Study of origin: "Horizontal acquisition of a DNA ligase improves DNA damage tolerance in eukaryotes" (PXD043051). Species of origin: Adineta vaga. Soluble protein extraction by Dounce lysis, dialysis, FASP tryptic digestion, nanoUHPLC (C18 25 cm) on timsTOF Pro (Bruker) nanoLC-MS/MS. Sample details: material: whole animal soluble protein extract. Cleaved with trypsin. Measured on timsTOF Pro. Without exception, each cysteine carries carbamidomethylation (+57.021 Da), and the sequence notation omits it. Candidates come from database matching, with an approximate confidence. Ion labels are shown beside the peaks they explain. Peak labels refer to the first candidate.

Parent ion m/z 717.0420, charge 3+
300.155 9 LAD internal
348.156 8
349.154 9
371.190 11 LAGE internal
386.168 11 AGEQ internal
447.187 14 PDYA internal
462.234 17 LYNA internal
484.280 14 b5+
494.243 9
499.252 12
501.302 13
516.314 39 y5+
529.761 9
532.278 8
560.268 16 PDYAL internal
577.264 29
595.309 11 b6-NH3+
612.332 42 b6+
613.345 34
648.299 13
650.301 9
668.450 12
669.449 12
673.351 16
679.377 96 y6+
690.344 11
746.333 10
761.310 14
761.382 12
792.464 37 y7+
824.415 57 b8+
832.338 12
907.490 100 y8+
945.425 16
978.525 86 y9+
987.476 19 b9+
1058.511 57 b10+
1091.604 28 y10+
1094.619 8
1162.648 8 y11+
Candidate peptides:
- ILAGEQPDYALADLYNAIAK, 99%
Mods: none
Theoretical neutral mass: 2148.1103 Da
Bonds covered: 10 of 19
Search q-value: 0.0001